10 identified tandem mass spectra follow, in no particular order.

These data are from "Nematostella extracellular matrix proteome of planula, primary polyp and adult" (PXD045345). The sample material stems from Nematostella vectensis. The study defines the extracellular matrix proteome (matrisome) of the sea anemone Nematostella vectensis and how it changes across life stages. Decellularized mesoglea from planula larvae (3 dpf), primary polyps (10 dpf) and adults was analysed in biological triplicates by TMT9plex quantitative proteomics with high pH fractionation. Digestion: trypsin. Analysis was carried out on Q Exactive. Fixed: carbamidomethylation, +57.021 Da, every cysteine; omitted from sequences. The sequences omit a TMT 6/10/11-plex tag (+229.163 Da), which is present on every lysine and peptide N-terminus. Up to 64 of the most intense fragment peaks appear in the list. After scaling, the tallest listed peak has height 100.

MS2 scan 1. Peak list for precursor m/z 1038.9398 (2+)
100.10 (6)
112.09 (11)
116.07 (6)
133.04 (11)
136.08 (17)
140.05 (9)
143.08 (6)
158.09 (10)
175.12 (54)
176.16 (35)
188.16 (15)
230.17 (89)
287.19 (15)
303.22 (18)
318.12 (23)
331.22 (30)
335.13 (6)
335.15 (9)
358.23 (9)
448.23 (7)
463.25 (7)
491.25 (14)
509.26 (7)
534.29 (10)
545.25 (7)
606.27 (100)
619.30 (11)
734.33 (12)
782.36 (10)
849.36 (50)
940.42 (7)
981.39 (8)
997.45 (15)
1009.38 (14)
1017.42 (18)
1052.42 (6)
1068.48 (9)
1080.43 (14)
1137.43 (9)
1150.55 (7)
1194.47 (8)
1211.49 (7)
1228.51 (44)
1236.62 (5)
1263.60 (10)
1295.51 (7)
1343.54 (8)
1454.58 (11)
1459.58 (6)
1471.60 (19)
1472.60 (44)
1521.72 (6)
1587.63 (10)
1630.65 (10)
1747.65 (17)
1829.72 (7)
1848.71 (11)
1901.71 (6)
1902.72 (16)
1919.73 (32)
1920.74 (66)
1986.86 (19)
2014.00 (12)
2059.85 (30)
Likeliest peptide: TCDQDCAGGTYGNLCR
Confidence in the match: 0.99
Next best: nothing close
Peak labels: [(112.09, "immonium R-NH3"), (133.04, "immonium C(cam)"), (136.08, "immonium Y"), (158.09, "y(1)-NH3+"), (175.12, "y(1)+"), (230.17, "intact tag"), (303.22, "a(1)+"), (318.12, "y(2)-NH3+"), (331.22, "b(1)+"), (335.15, "y(2)+"), (448.23, "y(3)+"), (463.25, "a(2)+"), (491.25, "b(2)+"), (545.25, "y(4)-NH3+"), (606.27, "b(3)+"), (619.30, "y(5)+"), (734.33, "b(4)+"), (782.36, "y(6)+"), (849.36, "b(5)+"), (940.42, "y(8)+"), (981.39, "a(6)+"), (997.45, "y(9)+"), (1009.38, "b(6)+"), (1052.42, "a(7)+"), (1068.48, "y(10)+"), (1080.43, "b(7)+"), (1194.47, "b(9)+"), (1211.49, "y(11)-NH3+"), (1228.51, "y(11)+"), (1295.51, "b(10)+"), (1343.54, "y(12)+"), (1454.58, "y(13)-NH3+"), (1471.60, "y(13)+")]

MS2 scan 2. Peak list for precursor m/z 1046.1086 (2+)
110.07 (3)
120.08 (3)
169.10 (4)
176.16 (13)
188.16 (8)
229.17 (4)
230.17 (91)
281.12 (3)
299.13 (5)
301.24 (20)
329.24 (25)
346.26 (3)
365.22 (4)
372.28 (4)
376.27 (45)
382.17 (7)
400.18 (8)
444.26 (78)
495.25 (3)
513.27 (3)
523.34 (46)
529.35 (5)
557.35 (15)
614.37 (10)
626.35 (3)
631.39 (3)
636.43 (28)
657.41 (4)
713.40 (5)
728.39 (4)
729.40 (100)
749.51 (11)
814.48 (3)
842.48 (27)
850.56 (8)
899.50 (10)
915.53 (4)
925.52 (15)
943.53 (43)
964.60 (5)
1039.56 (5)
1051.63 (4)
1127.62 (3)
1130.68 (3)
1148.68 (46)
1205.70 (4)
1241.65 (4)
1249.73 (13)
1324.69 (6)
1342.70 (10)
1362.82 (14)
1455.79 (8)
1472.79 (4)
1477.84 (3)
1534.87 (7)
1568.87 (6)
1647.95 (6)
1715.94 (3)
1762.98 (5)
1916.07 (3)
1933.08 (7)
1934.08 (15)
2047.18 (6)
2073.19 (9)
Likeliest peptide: VDLGDITPSNTLLFK
Confidence in the match: 0.99
Next best: nothing close
Peak labels: [(120.08, "immonium F"), (230.17, "intact tag"), (281.12, "internal-PSN-H2O"), (299.13, "internal-PSN"), (301.24, "a(1)+"), (329.24, "b(1)+"), (376.27, "y(1)+"), (400.18, "internal-TPSN"), (444.26, "b(2)+"), (513.27, "internal-PSNTL"), (523.34, "y(2)+"), (529.35, "a(3)+"), (557.35, "b(3)+"), (614.37, "b(4)+"), (626.35, "internal-PSNTLL"), (636.43, "y(3)+"), (729.40, "b(5)+"), (749.51, "y(4)+"), (814.48, "a(6)+"), (842.48, "b(6)+"), (850.56, "y(5)+"), (915.53, "a(7)+"), (925.52, "b(7)-H2O+"), (943.53, "b(7)+"), (964.60, "y(6)+"), (1051.63, "y(7)+"), (1127.62, "b(9)+"), (1130.68, "y(8)-H2O+"), (1148.68, "y(8)+"), (1241.65, "b(10)+"), (1249.73, "y(9)+"), (1324.69, "b(11)-H2O+"), (1342.70, "b(11)+"), (1362.82, "y(10)+"), (1455.79, "b(12)+"), (1477.84, "y(11)+"), (1534.87, "y(12)+"), (1568.87, "b(13)+"), (1647.95, "y(13)+"), (1715.94, "b(14)+"), (1762.98, "y(14)+")]

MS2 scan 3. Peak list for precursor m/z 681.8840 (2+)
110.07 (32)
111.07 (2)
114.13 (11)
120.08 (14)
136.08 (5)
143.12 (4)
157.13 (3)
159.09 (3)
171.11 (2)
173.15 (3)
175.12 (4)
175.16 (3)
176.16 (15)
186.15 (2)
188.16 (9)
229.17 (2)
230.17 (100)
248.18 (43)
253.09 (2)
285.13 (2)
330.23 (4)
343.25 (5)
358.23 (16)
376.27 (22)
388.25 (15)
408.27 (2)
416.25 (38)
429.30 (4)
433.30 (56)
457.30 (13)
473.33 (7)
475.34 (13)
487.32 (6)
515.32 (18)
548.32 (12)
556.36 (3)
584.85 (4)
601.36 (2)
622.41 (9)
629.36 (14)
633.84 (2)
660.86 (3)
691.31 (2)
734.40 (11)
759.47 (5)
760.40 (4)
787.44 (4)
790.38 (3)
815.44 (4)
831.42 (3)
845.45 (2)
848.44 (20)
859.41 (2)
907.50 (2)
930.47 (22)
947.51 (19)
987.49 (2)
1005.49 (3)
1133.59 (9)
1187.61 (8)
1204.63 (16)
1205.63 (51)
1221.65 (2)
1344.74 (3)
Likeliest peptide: WVNWDGK
Confidence in the match: 0.99
Next best: nothing close
Peak labels: [(159.09, "immonium W"), (230.17, "intact tag"), (376.27, "y(1)+"), (388.25, "a(1)+"), (416.25, "b(1)+"), (433.30, "y(2)+"), (487.32, "a(2)+"), (515.32, "b(2)+"), (548.32, "y(3)+"), (601.36, "a(3)+"), (629.36, "b(3)+"), (734.40, "y(4)+"), (787.44, "a(4)+"), (815.44, "b(4)+"), (831.42, "y(5)-NH3+"), (848.44, "y(5)+"), (930.47, "b(5)+"), (947.51, "y(6)+"), (987.49, "b(6)+")]

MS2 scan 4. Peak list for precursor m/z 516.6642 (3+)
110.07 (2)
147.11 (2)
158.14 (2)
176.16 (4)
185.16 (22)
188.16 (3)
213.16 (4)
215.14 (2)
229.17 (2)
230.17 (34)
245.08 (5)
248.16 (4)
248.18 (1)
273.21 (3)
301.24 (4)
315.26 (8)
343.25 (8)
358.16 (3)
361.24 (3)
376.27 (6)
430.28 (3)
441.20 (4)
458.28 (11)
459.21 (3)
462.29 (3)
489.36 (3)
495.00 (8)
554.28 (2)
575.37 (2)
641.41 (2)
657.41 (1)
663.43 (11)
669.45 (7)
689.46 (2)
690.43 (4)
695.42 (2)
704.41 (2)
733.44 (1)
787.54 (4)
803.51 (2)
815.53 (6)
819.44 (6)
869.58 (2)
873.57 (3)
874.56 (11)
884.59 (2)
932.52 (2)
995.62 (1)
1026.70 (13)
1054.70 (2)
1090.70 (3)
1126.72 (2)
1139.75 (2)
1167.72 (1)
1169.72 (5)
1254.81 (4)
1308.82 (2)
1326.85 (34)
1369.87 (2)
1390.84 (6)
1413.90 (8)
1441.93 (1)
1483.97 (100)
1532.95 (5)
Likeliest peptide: IDKPM[Oxidation]LK
Confidence in the match: 0.90
Next best: nothing close
Peak labels: [(230.17, "intact tag"), (315.26, "a(1)+"), (343.25, "b(1)+"), (376.27, "y(1)+"), (430.28, "a(2)+"), (458.28, "b(2)+"), (489.36, "y(2)+"), (669.45, "y(4)-CH4SO+"), (733.44, "y(4)+"), (787.54, "a(3)+"), (815.53, "b(3)+"), (995.62, "b(5)-CH4SO+"), (1026.70, "y(5)-CH4SO+"), (1090.70, "y(5)+")]

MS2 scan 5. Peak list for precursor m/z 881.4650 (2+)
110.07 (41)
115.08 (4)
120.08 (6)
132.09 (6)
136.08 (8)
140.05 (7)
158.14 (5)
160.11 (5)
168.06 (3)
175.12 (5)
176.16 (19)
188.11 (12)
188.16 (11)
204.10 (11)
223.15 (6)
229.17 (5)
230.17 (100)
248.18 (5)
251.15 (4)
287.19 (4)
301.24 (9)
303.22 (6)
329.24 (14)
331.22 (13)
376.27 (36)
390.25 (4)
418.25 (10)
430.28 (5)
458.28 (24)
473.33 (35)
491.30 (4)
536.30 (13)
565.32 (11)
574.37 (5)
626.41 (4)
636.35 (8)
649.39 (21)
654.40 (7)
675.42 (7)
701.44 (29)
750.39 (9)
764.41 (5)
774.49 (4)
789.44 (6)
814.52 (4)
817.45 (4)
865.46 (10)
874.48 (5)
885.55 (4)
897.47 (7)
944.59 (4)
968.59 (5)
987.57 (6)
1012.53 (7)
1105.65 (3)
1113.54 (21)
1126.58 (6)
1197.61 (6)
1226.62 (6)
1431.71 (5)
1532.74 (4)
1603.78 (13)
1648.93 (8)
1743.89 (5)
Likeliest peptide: TSFANFTDICK
Confidence in the match: 0.99
Next best: nothing close
Peak labels: [(120.08, "immonium F"), (230.17, "intact tag"), (303.22, "a(1)+"), (331.22, "b(1)+"), (376.27, "y(1)+"), (390.25, "a(2)+"), (418.25, "b(2)+"), (536.30, "y(2)+"), (565.32, "b(3)+"), (636.35, "b(4)+"), (649.39, "y(3)+"), (750.39, "b(5)+"), (764.41, "y(4)+"), (865.46, "y(5)+"), (897.47, "b(6)+"), (1012.53, "y(6)+"), (1113.54, "b(8)+"), (1126.58, "y(7)+"), (1197.61, "y(8)+"), (1226.62, "b(9)+"), (1431.71, "y(10)+")]

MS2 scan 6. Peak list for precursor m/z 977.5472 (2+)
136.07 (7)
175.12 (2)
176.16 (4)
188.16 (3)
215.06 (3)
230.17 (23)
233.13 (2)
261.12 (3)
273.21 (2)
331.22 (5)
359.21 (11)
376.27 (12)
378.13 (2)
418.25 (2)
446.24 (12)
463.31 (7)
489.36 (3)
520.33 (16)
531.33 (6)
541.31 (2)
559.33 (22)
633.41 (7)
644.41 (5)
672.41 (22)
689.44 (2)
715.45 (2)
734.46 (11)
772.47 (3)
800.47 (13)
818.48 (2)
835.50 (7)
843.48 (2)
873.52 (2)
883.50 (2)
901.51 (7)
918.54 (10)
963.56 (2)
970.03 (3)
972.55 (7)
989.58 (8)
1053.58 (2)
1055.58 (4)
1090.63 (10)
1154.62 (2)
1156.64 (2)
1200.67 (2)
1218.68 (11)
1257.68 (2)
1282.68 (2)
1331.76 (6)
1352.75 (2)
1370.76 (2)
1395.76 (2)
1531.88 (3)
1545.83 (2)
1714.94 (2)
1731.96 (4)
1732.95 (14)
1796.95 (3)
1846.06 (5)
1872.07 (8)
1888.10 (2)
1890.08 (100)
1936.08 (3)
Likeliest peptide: ESLIQTAM[Oxidation]TTLGSK
Confidence in the match: 0.99
Next best: nothing close
Peak labels: [(230.17, "intact tag"), (331.22, "a(1)+"), (359.21, "b(1)+"), (376.27, "y(1)+"), (418.25, "a(2)+"), (446.24, "b(2)+"), (463.31, "y(2)+"), (520.33, "y(3)+"), (531.33, "a(3)+"), (541.31, "b(3)-H2O+"), (559.33, "b(3)+"), (633.41, "y(4)+"), (644.41, "a(4)+"), (672.41, "b(4)+"), (734.46, "y(5)+"), (772.47, "a(5)+"), (800.47, "b(5)+"), (818.48, "y(6)-NH3+"), (835.50, "y(6)+"), (873.52, "a(6)+"), (883.50, "b(6)-H2O+"), (901.51, "b(6)+"), (918.54, "y(7)-CH4SO+"), (972.55, "b(7)+"), (989.58, "y(8)-CH4SO+"), (1053.58, "y(8)+"), (1055.58, "b(8)-CH4SO+"), (1090.63, "y(9)-CH4SO+"), (1154.62, "y(9)+"), (1156.64, "b(9)-CH4SO+"), (1218.68, "y(10)-CH4SO+"), (1257.68, "b(10)-CH4SO+"), (1282.68, "y(10)+"), (1331.76, "y(11)-CH4SO+"), (1370.76, "b(11)-CH4SO+"), (1395.76, "y(11)+"), (1531.88, "y(13)-CH4SO+")]

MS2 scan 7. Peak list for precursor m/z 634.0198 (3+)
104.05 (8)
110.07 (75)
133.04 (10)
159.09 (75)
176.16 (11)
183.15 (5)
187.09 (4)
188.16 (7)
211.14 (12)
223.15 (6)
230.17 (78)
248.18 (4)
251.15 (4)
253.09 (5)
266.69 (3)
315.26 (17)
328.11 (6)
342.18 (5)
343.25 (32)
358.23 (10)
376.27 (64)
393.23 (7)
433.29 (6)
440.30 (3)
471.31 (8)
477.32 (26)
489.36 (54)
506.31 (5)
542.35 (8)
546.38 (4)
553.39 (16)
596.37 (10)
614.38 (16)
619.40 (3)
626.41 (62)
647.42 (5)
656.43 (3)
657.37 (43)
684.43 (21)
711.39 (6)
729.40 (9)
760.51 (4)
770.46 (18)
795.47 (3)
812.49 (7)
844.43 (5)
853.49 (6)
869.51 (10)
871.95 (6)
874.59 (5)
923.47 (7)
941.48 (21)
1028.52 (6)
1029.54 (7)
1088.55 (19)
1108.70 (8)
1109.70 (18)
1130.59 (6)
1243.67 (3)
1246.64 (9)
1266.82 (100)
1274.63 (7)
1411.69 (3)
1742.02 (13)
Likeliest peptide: QLADITCGWHLK
Confidence in the match: 0.99
Next best: nothing close
Peak labels: [(110.07, "immonium H"), (133.04, "immonium C(cam)"), (159.09, "immonium W"), (223.15, "internal-HL-CO"), (230.17, "intact tag"), (251.15, "internal-HL"), (358.23, "b(1)+"), (376.27, "y(1)+"), (471.31, "b(2)+"), (489.36, "y(2)+"), (542.35, "b(3)+"), (626.41, "y(3)+"), (657.37, "b(4)+"), (770.46, "b(5)+"), (795.47, "y(4)-NH3+"), (812.49, "y(4)+"), (853.49, "b(6)-H2O+"), (869.51, "y(5)+"), (1029.54, "y(6)+"), (1088.55, "b(8)+"), (1130.59, "y(7)+"), (1243.67, "y(8)+"), (1246.64, "a(9)+"), (1274.63, "b(9)+"), (1411.69, "b(10)+")]

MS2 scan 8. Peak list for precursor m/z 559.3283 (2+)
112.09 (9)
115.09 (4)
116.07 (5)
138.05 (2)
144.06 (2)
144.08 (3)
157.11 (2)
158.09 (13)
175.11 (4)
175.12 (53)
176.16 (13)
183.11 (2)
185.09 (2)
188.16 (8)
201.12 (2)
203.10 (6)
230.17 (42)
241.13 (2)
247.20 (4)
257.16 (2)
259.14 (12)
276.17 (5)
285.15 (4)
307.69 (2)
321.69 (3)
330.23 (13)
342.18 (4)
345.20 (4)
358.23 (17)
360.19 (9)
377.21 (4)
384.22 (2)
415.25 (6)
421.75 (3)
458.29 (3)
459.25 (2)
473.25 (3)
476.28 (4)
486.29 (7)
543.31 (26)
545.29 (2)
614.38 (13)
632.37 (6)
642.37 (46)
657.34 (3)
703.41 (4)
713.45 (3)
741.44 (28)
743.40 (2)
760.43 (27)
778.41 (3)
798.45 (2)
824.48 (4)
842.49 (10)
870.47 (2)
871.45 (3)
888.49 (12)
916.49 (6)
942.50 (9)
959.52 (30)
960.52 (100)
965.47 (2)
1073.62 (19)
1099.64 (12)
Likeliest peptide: QGAGVVTTR
Confidence in the match: 0.99
Next best: nothing close
Peak labels: [(112.09, "immonium R-NH3"), (157.11, "y(1)-H2O+"), (158.09, "y(1)-NH3+"), (175.11, "internal-TT-CO"), (175.12, "y(1)+"), (183.11, "internal-VT-H2O"), (185.09, "internal-TT-H2O"), (201.12, "internal-VT"), (203.10, "internal-TT"), (230.17, "intact tag"), (259.14, "y(2)-NH3+"), (276.17, "y(2)+"), (285.15, "internal-GAGV"), (330.23, "a(1)+"), (358.23, "b(1)+"), (360.19, "y(3)-NH3+"), (377.21, "y(3)+"), (415.25, "b(2)+"), (458.29, "a(3)+"), (459.25, "y(4)-NH3+"), (476.28, "y(4)+"), (486.29, "b(3)+"), (543.31, "b(4)+"), (614.38, "a(5)+"), (632.37, "y(6)+"), (642.37, "b(5)+"), (703.41, "y(7)+"), (713.45, "a(6)+"), (741.44, "b(6)+"), (743.40, "y(8)-NH3+"), (760.43, "y(8)+"), (824.48, "b(7)-H2O+"), (842.49, "b(7)+")]

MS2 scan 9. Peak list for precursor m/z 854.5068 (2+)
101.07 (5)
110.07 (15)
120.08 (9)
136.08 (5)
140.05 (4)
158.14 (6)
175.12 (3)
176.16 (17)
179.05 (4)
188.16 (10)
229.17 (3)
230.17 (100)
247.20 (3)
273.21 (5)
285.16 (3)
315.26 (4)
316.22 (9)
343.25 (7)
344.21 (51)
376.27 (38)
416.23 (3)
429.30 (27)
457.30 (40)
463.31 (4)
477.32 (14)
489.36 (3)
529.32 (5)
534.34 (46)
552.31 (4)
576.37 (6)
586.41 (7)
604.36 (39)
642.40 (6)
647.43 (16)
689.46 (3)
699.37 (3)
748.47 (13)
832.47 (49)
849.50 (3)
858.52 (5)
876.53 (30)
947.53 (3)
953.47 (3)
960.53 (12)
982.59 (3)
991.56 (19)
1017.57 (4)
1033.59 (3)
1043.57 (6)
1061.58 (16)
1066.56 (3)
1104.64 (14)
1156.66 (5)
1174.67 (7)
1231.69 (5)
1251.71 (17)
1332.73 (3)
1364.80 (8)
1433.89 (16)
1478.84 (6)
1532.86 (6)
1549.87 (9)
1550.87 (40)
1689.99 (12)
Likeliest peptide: NIFLDQTIGTK
Confidence in the match: 0.99
Next best: nothing close
Peak labels: [(101.07, "immonium Q"), (120.08, "immonium F"), (230.17, "intact tag"), (316.22, "a(1)+"), (344.21, "b(1)+"), (376.27, "y(1)+"), (429.30, "a(2)+"), (457.30, "b(2)+"), (477.32, "y(2)+"), (534.34, "y(3)+"), (576.37, "a(3)+"), (604.36, "b(3)+"), (647.43, "y(4)+"), (748.47, "y(5)+"), (832.47, "b(5)+"), (858.52, "y(6)-H2O+"), (876.53, "y(6)+"), (960.53, "b(6)+"), (991.56, "y(7)+"), (1033.59, "a(7)+"), (1043.57, "b(7)-H2O+"), (1061.58, "b(7)+"), (1104.64, "y(8)+"), (1156.66, "b(8)-H2O+"), (1174.67, "b(8)+"), (1231.69, "b(9)+"), (1251.71, "y(9)+"), (1332.73, "b(10)+"), (1364.80, "y(10)+")]

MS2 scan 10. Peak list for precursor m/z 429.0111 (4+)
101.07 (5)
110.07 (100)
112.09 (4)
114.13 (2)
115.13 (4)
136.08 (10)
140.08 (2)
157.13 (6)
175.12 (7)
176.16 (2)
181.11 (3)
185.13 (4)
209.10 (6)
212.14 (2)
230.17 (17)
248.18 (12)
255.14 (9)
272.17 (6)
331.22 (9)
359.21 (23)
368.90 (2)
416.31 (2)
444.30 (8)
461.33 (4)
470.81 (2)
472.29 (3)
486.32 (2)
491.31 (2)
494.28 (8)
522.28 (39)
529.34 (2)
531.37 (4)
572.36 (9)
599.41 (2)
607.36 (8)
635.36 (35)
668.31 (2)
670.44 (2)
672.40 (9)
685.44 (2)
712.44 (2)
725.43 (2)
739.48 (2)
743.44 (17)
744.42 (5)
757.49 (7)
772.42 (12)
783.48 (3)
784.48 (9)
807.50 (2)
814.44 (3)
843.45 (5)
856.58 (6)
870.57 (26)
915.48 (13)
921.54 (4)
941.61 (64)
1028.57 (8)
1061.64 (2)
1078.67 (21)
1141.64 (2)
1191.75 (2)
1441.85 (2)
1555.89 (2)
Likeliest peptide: EYLHALQKPR
Confidence in the match: 0.99
Next best: nothing close
Peak labels: [(101.07, "immonium Q"), (110.07, "immonium H"), (112.09, "immonium R-NH3"), (136.08, "immonium Y"), (157.13, "internal-AL-CO"), (175.12, "y(1)+"), (181.11, "internal-HA-CO"), (185.13, "internal-AL"), (209.10, "internal-HA"), (230.17, "intact tag"), (255.14, "y(2)-NH3+"), (272.17, "y(2)+"), (331.22, "a(1)+"), (359.21, "b(1)+"), (486.32, "internal-QK"), (494.28, "a(2)+"), (522.28, "b(2)+"), (599.41, "internal-LQK"), (607.36, "a(3)+"), (635.36, "b(3)+"), (670.44, "internal-ALQK"), (739.48, "y(4)-H2O+"), (744.42, "a(4)+"), (757.49, "y(4)+"), (772.42, "b(4)+"), (843.45, "b(5)+"), (870.57, "y(5)+"), (941.61, "y(6)+"), (1061.64, "y(7)-NH3+"), (1078.67, "y(7)+"), (1191.75, "y(8)+"), (1441.85, "b(8)+")]